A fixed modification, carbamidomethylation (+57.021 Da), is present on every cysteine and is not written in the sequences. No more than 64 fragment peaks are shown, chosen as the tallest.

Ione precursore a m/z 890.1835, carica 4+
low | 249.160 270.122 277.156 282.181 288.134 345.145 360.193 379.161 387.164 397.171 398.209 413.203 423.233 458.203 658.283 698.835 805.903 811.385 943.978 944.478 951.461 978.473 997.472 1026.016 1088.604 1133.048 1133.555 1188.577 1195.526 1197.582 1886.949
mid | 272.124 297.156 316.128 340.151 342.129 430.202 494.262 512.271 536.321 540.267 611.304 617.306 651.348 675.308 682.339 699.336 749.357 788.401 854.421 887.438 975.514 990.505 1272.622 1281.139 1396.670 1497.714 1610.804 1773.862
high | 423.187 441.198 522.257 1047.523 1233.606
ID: [Gln->pyro-Glu]-QIDTVAAEWPAQTNYLYLTYWGTTHDLTFR
Estimated confidence: 99%
Modifications: cyclisation to pyroglutamate on the N-terminus; Chemical formula: C166H233N39O49; Calculated mass: 3556.6939 Da; Cleavages seen: 21 of 29; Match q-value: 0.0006; From protein: Multifunctional protein CAD (CAD, P27708); Protein's organism: Homo sapiens; Stretches of unproven order: Q1-D3, P10-Q12, T13-Y15, T28-R30
Identified fragments: 423.187 b(4)-H2O | 441.198 b(4) | 1047.523 y(9) | 522.257 b(5)-H2O | 1233.606 y(10) | 540.267 b(5) | 1497.714 y(12) | 611.304 b(6) | 297.156 y(7) 3+ | 1396.670 y(11) | 272.124 int. AAE | 788.401 y(6) | 1773.862 y(14) | 1610.804 y(13) | 536.321 y(4) | 1281.139 y(21) 2+ | 887.438 y(14) 2+ | 316.128 int. EW | 340.151 b(3) | 990.505 y(8) | 617.306 y(10) 2+ | 682.339 b(7) | 854.421 y(21) 3+ | 749.357 y(12) 2+ | 675.308 int. PAQTNY | 651.348 y(5) | 512.271 a(5) | 1272.622 y(21)-NH3 2+ | 699.336 y(11) 2+ 13C | 1133.555 y(18) 2+ 13C | 458.203 int. AAEW | 944.478 y(15) 2+ 13C | 805.903 y(13) 2+ | 277.156 int. YL | 1886.949 y(15) | 811.385 b(8) | 249.160 int. YL-CO | 413.203 a(4) | 423.233 y(3) | 698.835 y(11) 2+ | 288.134 int. EW-CO | 1133.048 y(18) 2+ | 379.161 int. TNY | 943.978 y(15) 2+ | 1188.577 y(19)-NH3 2+ | 387.164 int. AEW | 997.472 b(9)

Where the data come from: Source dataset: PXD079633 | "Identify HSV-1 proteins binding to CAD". The sample derives from Homo sapiens. Experimental condition: strain: HEK293T; material: cell lysate; genotype: overexpression of Flag-tagged CAD; treatment: HSV-1 infection. Protein cleavage by trypsin. Spectra were recorded on Q Exactive using HCD fragmentation.